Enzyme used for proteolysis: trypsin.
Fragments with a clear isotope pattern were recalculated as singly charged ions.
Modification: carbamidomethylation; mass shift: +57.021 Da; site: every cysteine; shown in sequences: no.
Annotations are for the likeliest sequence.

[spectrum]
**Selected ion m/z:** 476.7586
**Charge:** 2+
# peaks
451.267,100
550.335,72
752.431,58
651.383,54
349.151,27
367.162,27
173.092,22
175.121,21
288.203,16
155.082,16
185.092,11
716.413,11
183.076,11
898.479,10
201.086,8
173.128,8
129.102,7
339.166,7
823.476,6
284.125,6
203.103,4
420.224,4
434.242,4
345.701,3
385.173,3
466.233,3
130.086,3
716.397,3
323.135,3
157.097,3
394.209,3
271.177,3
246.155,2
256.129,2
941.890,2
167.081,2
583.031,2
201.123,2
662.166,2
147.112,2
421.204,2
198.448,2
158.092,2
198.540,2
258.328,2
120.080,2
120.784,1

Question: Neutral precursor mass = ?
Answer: Computed: 951.503 Da. Method: (m/z − 1.00728) × 2.

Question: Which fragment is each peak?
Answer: [(158.09, "y1-NH3"), (173.09, "a2"), (173.13, "TV-CO internal"), (175.12, "y1"), (183.08, "b2-H2O"), (185.09, "TT-H2O internal"), (201.09, "b2"), (201.12, "TV internal"), (203.10, "TT internal"), (271.18, "y2-NH3"), (284.13, "b3-H2O"), (288.20, "y2"), (385.17, "b4-H2O"), (434.24, "y3-NH3"), (451.27, "y3"), (550.34, "y4"), (651.38, "y5"), (752.43, "y6"), (823.48, "y7")]

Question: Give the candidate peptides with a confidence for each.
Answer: EATTVYLR
How sure: 0.99

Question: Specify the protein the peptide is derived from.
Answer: Uncharacterized protein LOC113508393 isoform X1 (LOC113508393, A0A7E5X444, Trichoplusia ni), residues 623 to 630.

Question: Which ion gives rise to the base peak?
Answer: The annotation at m/z 451.267 is y3, which stands for the last 3 residues (YLR), charge 1+.

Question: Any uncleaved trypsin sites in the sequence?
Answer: Missed cleavages: none.